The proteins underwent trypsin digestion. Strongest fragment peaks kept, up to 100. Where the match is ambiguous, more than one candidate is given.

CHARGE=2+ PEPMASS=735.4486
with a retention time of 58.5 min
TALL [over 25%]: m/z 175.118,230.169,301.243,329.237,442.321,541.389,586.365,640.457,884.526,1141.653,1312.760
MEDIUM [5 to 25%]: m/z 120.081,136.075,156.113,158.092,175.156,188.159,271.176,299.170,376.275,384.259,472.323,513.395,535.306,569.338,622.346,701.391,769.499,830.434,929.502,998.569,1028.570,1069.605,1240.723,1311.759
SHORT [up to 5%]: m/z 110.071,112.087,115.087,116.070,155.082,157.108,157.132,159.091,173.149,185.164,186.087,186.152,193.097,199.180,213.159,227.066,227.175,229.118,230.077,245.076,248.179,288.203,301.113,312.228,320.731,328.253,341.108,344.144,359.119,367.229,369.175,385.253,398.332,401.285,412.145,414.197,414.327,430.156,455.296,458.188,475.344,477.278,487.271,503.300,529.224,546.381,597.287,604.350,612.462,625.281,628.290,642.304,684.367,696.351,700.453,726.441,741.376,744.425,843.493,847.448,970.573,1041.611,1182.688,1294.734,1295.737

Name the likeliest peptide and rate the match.
(tmt)-VLVVEDNALLR [near certain, 99%]

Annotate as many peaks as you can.
y1 = 175.12, y2 = 288.20, y3 = 401.29, y4 = 472.32, y5 = 586.37, y6 = 701.39, y7 = 830.43, y8 = 929.50, y9 = 1028.57, y10 = 1141.65, b1 = 329.24, b2 = 442.32, b3 = 541.39, b4 = 640.46, b5 = 769.50, b6 = 884.53, b7 = 998.57, b8 = 1069.61, b9 = 1182.69, y1-H2O = 157.11, y1-NH3 = 158.09, y2-NH3 = 271.18, y3-NH3 = 384.26, y4-NH3 = 455.30, y5-NH3 = 569.34, y6-NH3 = 684.37, a1 = 301.24, a2 = 414.33, a3 = 513.40, a4 = 612.46, a7 = 970.57, a8 = 1041.61, p-H2O^2 = 726.44, int. LV-CO = 185.16, int. NA = 186.09, int. LL-CO = 199.18, int. LV = 213.16, int. ED-H2O = 227.07, int. LL = 227.18, int. VE = 229.12, int. DN = 230.08, int. ED = 245.08, int. NAL = 299.17, int. DNA = 301.11, int. LVV = 312.23, int. EDN-H2O = 341.11, int. VED = 344.14, int. EDN = 359.12, int. DNAL = 414.20, int. EDNA = 430.16, int. VEDN = 458.19, immonium R-NH3 = 112.09, intact tag = 230.17

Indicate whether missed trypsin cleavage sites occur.
No site was missed.

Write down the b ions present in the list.
b1, b2, b3, b4, b5, b6, b7, b8 and b9.

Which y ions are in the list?
y1, y2, y3, y4, y5, y6, y7, y8, y9 and y10.

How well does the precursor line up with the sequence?
The deviation from the calculated m/z of 735.4481 is +0.7 ppm.